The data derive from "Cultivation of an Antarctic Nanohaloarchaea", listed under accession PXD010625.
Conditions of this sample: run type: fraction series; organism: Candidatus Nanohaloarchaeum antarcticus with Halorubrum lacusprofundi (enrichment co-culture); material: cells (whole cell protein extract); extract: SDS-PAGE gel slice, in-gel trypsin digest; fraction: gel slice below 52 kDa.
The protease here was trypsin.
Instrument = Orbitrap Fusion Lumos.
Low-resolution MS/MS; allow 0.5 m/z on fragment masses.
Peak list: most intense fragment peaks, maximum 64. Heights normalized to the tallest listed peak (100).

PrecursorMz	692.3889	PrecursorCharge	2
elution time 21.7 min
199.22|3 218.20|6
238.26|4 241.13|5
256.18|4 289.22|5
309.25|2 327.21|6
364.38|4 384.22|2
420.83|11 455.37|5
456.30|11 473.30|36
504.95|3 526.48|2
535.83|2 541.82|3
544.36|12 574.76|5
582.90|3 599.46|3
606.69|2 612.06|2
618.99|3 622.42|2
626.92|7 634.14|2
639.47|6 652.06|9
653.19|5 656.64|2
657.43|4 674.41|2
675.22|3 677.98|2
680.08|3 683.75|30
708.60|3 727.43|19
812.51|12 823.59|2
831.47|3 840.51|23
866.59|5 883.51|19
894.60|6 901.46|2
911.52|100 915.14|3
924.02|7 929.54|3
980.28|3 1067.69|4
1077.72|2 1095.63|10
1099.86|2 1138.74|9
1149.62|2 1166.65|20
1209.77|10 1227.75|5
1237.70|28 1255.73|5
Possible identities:
#1 RQVASGQIAPSAAK (prob. 99%)
Mods: none; Elemental formula: C58H102N20O19; Precursor error: +0.2 ppm; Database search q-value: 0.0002; Residues whose order the peaks leave open: Q2-V3, S5-G6, P10-S11
Marked peaks:
911.52: b9
473.30: y5
683.75: parent-H2O++
1237.70: b13
840.51: b8
1166.65: b12
883.51: a9
727.43: b7
812.51: a8
544.36: y6
420.83: b8++
1209.77: y13-H2O or a13
1095.63: b11
1138.74: a12
218.20: y2
639.47: y7-H2O
894.60: b9-NH3
1227.75: y13
289.22: y3
657.43: y7
929.54: y10
599.46: b6
384.22: b3
1149.62: b12-NH3
1077.72: b11-H2O